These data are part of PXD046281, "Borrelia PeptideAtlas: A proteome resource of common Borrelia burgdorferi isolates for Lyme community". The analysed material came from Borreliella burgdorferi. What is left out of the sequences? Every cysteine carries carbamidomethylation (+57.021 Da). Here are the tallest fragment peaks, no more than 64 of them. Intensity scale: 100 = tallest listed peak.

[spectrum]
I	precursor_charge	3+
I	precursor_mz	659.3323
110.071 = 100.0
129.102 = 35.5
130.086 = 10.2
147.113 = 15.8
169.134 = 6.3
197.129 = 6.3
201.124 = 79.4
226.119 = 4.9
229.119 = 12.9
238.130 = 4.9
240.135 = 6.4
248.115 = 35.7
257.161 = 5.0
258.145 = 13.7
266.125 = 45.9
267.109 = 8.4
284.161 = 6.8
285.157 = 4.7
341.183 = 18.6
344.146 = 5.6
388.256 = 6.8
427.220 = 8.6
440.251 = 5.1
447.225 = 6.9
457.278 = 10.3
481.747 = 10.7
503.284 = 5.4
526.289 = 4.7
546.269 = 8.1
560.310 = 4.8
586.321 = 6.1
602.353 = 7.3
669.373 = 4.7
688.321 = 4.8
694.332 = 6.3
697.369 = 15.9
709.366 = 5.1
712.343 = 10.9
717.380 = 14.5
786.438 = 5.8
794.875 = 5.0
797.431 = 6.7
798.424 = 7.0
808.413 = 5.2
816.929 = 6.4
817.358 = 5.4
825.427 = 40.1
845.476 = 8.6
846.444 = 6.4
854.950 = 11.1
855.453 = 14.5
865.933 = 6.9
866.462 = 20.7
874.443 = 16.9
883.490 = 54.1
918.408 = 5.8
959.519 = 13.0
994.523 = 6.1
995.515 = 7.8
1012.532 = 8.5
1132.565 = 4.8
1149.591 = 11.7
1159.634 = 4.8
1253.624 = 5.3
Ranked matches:
#1 DIDSKEETVNKDVN[Deamidated]LQK (0.99)
Modified residues: deamidation on N14
Elemental formula: C82H138N22O34
Intensity explained: 35%
Annotated peaks: 129.10 (y_1-H2O), 130.09 (y_1-NH3), 147.11 (y_1), 201.12 (a_2), 229.12 (b_2), 257.16 (y_2-H2O), 258.15 (y_2-NH3), 344.15 (b_3), 388.26 (y_3), 503.28 (y_4), 602.35 (y_5), 688.32 (b_6), 709.37 (y_12 2+), 717.38 (y_6), 794.88 (b_14 2+), 808.41 (y_14-NH3 2+), 816.93 (y_14 2+), 817.36 (b_7), 845.48 (y_7), 865.93 (y_15-NH3 2+), 874.44 (y_15 2+), 918.41 (b_8), 959.52 (y_8), 1159.63 (y_10)